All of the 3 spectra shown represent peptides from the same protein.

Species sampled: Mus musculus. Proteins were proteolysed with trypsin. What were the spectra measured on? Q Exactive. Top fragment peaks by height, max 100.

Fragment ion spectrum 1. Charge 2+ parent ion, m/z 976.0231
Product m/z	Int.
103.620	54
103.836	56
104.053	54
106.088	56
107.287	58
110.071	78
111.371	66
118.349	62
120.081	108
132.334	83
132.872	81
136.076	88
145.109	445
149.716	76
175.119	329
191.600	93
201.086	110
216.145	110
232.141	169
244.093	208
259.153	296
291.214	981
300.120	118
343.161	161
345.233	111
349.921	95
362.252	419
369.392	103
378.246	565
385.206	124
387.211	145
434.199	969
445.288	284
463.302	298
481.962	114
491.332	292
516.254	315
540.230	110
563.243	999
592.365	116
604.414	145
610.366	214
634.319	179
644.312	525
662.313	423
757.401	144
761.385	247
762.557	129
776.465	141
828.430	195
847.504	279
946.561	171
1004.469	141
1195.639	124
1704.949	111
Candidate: [iTRAQ4plex]-NQEQLAAELAEFTAK[iTRAQ4plex] - 0.99
Marked peaks: 120.08 immonium F, 145.11 tag ion, 259.15 b1, 291.21 y1, 362.25 y2, 385.21 int. LAAE, 387.21 b2, 445.29 y3-H2O, 463.30 y3, 516.25 b3, 592.37 y4-H2O, 610.37 y4, 644.31 b4, 757.40 b5, 828.43 b6
Looks chimeric with: [iTRAQ4plex]-SSDEVVNEVAGDILSK[iTRAQ4plex]/2 at m/z 975.52, with 378.25 y2, 434.20 b3, 491.33 y3, 563.24 b4, 604.41 y4, 662.31 b5, 761.39 b6, 776.47 y6, 847.50 y7, 1004.47 b8

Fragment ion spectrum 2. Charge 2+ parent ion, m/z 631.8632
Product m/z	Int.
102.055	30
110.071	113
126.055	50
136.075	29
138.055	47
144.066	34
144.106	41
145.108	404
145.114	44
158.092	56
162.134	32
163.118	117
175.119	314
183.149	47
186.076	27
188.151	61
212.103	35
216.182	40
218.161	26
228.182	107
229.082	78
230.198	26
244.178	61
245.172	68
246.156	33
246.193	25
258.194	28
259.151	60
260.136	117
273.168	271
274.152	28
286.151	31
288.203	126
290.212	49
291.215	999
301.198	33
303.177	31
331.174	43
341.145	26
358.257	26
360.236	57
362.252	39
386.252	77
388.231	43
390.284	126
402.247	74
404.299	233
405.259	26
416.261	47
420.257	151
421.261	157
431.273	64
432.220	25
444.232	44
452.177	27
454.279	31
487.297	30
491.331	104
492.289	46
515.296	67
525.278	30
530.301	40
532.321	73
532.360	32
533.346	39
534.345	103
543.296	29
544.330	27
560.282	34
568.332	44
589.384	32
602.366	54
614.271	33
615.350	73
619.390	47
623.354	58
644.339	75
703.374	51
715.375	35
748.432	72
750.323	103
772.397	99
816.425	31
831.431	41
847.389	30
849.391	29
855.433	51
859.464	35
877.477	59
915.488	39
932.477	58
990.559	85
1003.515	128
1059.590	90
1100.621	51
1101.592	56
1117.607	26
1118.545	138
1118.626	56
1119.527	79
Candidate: [iTRAQ4plex]-QIEEQTVK[iTRAQ4plex] - 0.99
Marked peaks: 102.06 immonium E, 145.11 tag ion, 245.17 a1, 273.17 b1, 291.22 y1, 358.26 a2, 386.25 b2, 390.28 y2, 487.30 a3, 491.33 y3, 515.30 b3, 602.37 y4-NH3, 619.39 y4, 623.35 precursor-NH3²⁺, 644.34 b4, 748.43 y5, 772.40 b5, 855.43 b6-H2O, 859.46 y6-H2O, 877.48 y6, 990.56 y7

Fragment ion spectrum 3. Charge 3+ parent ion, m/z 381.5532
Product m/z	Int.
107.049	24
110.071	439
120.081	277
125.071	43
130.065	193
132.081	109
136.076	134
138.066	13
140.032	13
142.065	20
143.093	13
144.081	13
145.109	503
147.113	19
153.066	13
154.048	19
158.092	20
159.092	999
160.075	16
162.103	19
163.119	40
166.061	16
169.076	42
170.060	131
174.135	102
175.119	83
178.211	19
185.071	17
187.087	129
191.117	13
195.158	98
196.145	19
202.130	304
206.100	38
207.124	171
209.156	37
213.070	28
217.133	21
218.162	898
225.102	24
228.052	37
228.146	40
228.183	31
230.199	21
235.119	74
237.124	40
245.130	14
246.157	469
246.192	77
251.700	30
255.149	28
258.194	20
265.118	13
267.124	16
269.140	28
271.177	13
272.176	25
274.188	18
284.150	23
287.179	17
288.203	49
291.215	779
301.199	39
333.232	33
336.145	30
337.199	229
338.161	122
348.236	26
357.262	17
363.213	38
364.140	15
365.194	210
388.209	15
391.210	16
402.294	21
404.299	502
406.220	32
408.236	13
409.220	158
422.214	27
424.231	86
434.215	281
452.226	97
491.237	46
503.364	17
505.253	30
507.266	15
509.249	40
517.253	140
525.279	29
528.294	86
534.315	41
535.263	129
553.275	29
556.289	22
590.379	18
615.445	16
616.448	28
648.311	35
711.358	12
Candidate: [iTRAQ4plex]-GYSTWLK[iTRAQ4plex] - 0.98
Marked peaks: 136.08 immonium Y, 145.11 tag ion, 159.09 immonium W, 174.14 a1, 202.13 b1, 274.19 y1-NH3, 287.18 y3-NH3²⁺, 291.22 y1, 337.20 a2, 365.19 b2, 404.30 y2, 424.23 a3, 434.22 b3-H2O, 452.23 b3, 525.28 a4, 535.26 b4-H2O, 553.28 b4, 590.38 y3

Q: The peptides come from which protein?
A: Radixin (Rdx, P26043).

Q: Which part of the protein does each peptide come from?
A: GYSTWLK (54-60), QIEEQTVK (353-360), NQEQLAAELAEFTAK (413-427).

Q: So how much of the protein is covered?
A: Coverage: 30 of 583 residues, 5%.